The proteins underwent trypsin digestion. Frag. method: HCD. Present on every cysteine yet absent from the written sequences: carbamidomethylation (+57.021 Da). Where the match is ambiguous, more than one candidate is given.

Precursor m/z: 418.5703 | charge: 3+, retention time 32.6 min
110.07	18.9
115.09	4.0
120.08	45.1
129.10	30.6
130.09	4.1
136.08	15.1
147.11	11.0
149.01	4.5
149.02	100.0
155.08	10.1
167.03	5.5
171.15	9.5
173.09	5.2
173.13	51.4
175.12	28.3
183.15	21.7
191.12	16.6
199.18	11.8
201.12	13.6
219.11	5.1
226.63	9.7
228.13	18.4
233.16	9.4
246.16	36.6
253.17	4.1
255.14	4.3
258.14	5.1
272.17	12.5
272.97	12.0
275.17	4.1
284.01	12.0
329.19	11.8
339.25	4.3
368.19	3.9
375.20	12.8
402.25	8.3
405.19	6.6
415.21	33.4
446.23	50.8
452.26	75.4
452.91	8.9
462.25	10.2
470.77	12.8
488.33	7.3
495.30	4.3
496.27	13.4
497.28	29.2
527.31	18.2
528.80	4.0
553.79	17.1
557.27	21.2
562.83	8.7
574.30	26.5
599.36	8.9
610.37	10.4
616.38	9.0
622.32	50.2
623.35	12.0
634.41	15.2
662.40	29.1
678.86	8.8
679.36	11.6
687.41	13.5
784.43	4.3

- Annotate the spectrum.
  y1 (175.12) | y2 (246.16) | y3 (375.20) | y4 (446.23) | y5 (574.30) | y7 (784.43) | y8 2+ (470.77) | y9 2+ (527.31) | y10 2+ (562.83) | y5-NH3 (557.27) | y8-NH3 2+ (462.25) | b4-H2O (452.26) | b4-H2O 2+ (226.63) | b6-H2O (662.40) | a2 (173.09) | int(RPLQ) (495.30)

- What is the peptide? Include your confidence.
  {"EALRPLQAEAR": 0.99}

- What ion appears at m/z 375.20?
  The peak at m/z 375.20 is y3: the last 3 residues (EAR), charge 1+.